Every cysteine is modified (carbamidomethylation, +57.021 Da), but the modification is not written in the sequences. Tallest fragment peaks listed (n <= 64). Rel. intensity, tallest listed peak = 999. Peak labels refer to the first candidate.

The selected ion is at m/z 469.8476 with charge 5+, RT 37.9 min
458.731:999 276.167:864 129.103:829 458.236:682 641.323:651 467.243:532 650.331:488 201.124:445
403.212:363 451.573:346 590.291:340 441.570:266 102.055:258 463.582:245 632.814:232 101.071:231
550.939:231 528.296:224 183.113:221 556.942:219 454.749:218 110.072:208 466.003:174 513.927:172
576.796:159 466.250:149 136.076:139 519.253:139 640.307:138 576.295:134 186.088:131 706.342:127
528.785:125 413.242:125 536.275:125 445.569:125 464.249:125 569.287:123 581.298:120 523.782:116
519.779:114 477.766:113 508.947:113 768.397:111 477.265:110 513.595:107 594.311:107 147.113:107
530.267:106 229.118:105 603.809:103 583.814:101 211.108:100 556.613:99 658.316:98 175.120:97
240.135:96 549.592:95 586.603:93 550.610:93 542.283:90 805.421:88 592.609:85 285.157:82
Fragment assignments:
175.120  y1 +R
276.167  y2 +T
519.253  y4 +QD
590.291  y5 +A
240.135  y6^3 +K
805.421  y7 +S
403.212  y7^2
467.243  y8^2 +Q
523.782  y9^2 +I
581.298  y10^2 +D
229.118  b2 +EV
528.785  b10^2
650.331  b12^2 +QD
458.236  y8-H2O^2
458.731  y8-NH3^2
211.108  b2-H2O
519.779  b10-H2O^2
583.814  b11-H2O^2
641.323  b12-H2O^2
102.055  a1
201.124  a2
466.250  precursor-H2O^5
186.088  internal GQ
285.157  internal VGQ
101.071  Q immonium
Best match: EVGQKTKEVGQDIQSKAQDTR
Confidence: 99%
Modified residues: none
Molecular formula: C96H165N31O37
Calculated monoisotopic mass: 2344.1983 Da
Bond coverage: 11 of 20
Neutral mass: 2344.202 Da

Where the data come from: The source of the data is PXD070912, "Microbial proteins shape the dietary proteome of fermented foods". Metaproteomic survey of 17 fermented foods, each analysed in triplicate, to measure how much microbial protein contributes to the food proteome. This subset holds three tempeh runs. Sample details: material: tempeh; extract: SDS lysate, S-Trap tryptic peptides. Proteolysis was carried out with trypsin. Spectra were acquired by HCD fragmentation; the instrument was Orbitrap Exploris 480.